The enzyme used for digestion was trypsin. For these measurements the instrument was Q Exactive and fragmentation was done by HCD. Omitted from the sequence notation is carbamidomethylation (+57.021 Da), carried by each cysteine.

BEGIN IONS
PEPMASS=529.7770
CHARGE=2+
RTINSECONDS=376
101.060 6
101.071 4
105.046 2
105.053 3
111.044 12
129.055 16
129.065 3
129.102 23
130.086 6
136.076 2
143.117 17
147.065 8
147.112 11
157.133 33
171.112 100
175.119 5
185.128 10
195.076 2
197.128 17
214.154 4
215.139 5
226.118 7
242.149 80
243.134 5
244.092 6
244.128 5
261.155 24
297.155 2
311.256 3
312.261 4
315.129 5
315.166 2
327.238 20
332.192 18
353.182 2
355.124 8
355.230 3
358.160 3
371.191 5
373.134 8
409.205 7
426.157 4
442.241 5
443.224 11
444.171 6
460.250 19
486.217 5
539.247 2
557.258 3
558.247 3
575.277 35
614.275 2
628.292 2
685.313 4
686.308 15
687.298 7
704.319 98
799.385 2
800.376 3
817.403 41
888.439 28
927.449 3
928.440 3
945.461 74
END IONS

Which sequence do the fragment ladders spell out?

The precursor ion (m/z 529.7770, charge 2+) has a neutral mass of 1057.539 Da.

y ladder as read from the C-terminus, with water plus a proton (19.018) as the base:
y1 147.112: +128.094 = K
y2 261.155: +114.043 = N
y3 332.192: +71.037 = A
y4 460.250: +128.058 = Q
y5 575.277: +115.027 = D
y6 704.319: +129.042 = E
y7 817.403: +113.084 = L/I
y8 888.439: +71.036 = A
y9 945.461: +57.022 = G
What remains between the final y ion and the whole peptide (MH+)? 113.09 = L/I

b series, read from the N-terminus, beginning at a proton (1.007):
b2 171.112: +170.105 = a gap, perhaps A + V, or G + L/I
b3 242.149: +71.037 = A
b4 355.230: +113.081 = L/I

The matched peptide is LGAIEDQANK, calculated mass 1057.540 Da. The ladders do not distinguish L from I.

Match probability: 0.99
Labelled peaks:
101.071  immonium Q
129.065  internal GA
129.102  y1-H2O+
130.086  y1-NH3+
143.117  a2+
147.112  y1+
157.133  internal AI-CO
171.112  b2+
185.128  internal AI
214.154  a3+
215.139  internal IE-CO
242.149  b3+
243.134  internal IE
244.092  internal DQ
244.128  y2-NH3+
261.155  y2+
315.129  internal DQA
315.166  y3-NH3+
327.238  a4+
332.192  y3+
355.124  internal EDQ-H2O
355.230  b4+
358.160  internal IED
371.191  internal GAIE
373.134  internal EDQ
409.205  y7++
442.241  y4-H2O+
443.224  y4-NH3+
444.171  internal EDQA
460.250  y4+
486.217  internal IEDQ
558.247  y5-NH3+
575.277  y5+
686.308  y6-H2O+
687.298  y6-NH3+
704.319  y6+
799.385  y7-H2O+
800.376  y7-NH3+
817.403  y7+
888.439  y8+
927.449  y9-H2O+
928.440  y9-NH3+
945.461  y9+